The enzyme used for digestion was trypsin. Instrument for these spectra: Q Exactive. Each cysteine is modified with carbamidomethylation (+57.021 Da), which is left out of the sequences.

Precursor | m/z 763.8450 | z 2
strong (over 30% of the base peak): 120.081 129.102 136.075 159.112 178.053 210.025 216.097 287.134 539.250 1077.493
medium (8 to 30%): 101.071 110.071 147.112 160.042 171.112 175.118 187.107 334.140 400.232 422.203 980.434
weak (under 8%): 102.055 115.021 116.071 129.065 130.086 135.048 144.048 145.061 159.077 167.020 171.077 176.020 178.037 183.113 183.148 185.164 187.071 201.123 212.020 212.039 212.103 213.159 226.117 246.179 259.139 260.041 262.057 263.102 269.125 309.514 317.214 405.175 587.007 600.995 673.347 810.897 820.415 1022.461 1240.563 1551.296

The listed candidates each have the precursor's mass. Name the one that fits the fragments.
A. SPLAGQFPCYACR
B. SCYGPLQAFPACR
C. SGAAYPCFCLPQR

C: SGAAYPCFCLPQR.

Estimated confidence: secure, 99%
Marked peaks: y8 at 1077.493 | b3 at 216.097 | imm(Y) at 136.075 | b4 at 287.134 | y8++ at 539.250 | imm(F) at 120.081 | y1 at 175.118 | y7 at 980.434 | imm(Q) at 101.071 | y3 at 400.232 | b4-H2O at 269.125 | y5 at 673.347 | b2 at 145.061 | y6 at 820.415 | y9 at 1240.563 | internal GA at 129.065 | internal PQ at 226.117 | a4 at 259.139